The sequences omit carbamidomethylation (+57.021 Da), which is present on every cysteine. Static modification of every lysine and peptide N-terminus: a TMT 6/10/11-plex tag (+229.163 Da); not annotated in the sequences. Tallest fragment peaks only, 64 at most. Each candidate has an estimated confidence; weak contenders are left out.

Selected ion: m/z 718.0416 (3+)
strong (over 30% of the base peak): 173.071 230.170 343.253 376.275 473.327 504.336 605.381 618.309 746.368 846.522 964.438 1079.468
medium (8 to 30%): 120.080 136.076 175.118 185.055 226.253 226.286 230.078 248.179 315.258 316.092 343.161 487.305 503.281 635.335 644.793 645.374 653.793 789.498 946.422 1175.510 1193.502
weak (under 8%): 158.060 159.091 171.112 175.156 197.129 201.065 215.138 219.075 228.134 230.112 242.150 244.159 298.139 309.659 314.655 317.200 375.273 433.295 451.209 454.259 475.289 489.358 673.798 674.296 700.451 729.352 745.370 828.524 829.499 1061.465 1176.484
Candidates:
- ICDQW[Dioxidation]DNLGALTQK (prob. 90%)
PTMs: dioxidation on W5 | Chemical formula: C87[13C]8H152N22[15N]2O30S | Monoisotopic mass: 2151.1036 Da | Mass error: -0.3 ppm | Matched intensity: 70% | Bond coverage: 12 of 13 | Source protein: Alpha-actinin-1 (ACTN1, P12814) | Taxon: Homo sapiens | Observed mass: 2151.103 Da
Ions assigned: Imm-W at 159.091, int LG at 171.112, int LT-H2O at 197.129, int LT at 215.138, int NL at 228.134, int DN at 230.078, int TQ at 230.112, intact tag at 230.170, int LGA at 242.150, y2-NH3^2 at 244.159, a1 at 315.258, int DNL at 343.161, b1 at 343.253, y1 at 376.275, a2 at 475.289, y2-NH3 at 487.305, b2 at 503.281, y2 at 504.336, y3 at 605.381, b3 at 618.309, y4-H2O at 700.451, b4 at 746.368, y5 at 789.498, y6-NH3 at 829.499, y6 at 846.522, b5-H2O at 946.422, b5 at 964.438, b6 at 1079.468, b7-NH3 at 1176.484, b7 at 1193.502

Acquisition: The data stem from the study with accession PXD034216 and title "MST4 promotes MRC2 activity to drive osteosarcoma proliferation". In terms of species, the sample is from Homo sapiens. The sample: strain: SaOS-2; material: osteosarcoma cells; tmt mix: MST4 overexpression and empty vector control, three replicates each. Enzyme used for proteolysis: trypsin. The peptide ions were fragmented by HCD; the mass spectrometer was Orbitrap Fusion.